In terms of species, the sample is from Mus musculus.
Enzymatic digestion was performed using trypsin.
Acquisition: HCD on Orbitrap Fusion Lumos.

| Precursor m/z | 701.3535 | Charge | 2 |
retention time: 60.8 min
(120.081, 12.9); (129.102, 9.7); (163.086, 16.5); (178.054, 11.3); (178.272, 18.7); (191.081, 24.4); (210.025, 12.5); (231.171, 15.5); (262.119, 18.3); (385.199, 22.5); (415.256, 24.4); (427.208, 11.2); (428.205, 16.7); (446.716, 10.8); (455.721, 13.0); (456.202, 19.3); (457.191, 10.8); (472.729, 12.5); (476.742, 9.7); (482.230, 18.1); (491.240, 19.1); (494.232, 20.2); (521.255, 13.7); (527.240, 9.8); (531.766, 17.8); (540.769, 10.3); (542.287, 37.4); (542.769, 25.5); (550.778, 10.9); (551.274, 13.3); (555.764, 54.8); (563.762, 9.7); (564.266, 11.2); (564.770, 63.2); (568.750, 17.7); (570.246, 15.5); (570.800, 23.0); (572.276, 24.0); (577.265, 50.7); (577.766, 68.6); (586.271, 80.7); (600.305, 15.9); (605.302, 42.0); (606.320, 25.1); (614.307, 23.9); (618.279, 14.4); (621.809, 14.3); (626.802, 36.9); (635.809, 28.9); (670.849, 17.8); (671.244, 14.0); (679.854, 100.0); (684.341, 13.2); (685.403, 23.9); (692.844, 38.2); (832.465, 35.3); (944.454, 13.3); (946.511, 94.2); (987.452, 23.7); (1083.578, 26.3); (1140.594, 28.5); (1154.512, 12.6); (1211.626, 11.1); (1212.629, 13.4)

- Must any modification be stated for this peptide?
  Yes, it carries carbamylation on the N-terminus.

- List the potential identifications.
  [Carbamyl]-FAGHNFRNPSVL
Estimated confidence: 0.90

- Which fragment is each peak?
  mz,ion
946.511,y8
586.271,b10^2
577.766,b10-NH3^2
577.265,b10-H2O^2
692.844,parent-NH3^2
542.287,y9^2
626.802,b11-H2O^2
832.465,y7
635.809,b11^2
1140.594,y10
1083.578,y9
606.320,y11^2
415.256,y4
191.081,b1
685.403,y6
987.452,b8
570.800,y10^2
494.232,b8^2
456.202,b4
262.119,b2
428.205,b7-H2O^2
163.086,a1
231.171,y2
570.246,b5
1212.629,y11 iso1
120.081,imm F
1154.512,b10-NH3
1211.626,y11

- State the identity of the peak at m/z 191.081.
  m/z 191.081, ion b1, the first residue (F), charge 1+.

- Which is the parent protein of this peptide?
  Gamma-enolase (Eno2, P17183), residues 423 to 434.